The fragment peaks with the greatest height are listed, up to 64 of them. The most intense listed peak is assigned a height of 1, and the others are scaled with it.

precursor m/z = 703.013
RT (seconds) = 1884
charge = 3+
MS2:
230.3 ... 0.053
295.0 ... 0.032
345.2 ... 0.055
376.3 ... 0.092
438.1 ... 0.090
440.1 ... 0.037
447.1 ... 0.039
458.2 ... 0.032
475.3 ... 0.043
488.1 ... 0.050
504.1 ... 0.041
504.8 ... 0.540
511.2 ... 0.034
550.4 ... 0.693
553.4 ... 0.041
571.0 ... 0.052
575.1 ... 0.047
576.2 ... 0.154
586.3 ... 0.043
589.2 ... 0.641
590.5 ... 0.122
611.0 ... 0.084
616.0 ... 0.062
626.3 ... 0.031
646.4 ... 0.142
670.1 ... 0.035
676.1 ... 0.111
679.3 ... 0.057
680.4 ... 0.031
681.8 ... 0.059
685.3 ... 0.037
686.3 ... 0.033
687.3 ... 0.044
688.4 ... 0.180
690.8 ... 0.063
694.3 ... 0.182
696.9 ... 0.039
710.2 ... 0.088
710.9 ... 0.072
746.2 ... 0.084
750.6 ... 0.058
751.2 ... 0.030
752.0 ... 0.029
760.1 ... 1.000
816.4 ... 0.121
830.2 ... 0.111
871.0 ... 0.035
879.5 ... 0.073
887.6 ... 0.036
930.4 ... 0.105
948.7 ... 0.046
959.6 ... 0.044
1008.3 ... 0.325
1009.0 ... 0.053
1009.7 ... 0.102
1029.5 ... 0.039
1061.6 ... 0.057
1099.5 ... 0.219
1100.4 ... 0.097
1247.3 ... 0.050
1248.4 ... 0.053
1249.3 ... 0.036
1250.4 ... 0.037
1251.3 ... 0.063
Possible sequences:
1) [TMT6plex]-HAPGTGEEPDAQVPTSER | 99%
Bond coverage: 10 of 17; Organism: Mus musculus; Precursor neutral mass: 2106.017 Da
Fragment matches: b2 438.1, b7(2+) 440.1, b8(2+) 504.8, y10(2+) 550.4, b9(2+) 553.4, y5 589.2, b10(2+) 611.0, b11(2+) 646.4, y12(2+) 679.3, y6 688.4, b12(2+) 710.2, b13(2+) 760.1, y7 816.4, y17(2+) 871.0, b7 879.5, y8 887.6, b8 1008.3, y10 1099.5, y10 iso1 1100.4

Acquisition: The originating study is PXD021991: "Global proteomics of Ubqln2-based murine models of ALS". The study covers Homo sapiens and Mus musculus. Sample details: material: hippocampus; tmt channels: Ubqln2 knockout and wild type littermates mixed; method: TMT10-plex SPS-MS3, Orbitrap Fusion; fraction: 4. The digest was prepared with trypsin. Fragmented by CID. The fragment scans are low resolution (about ±0.5 m/z).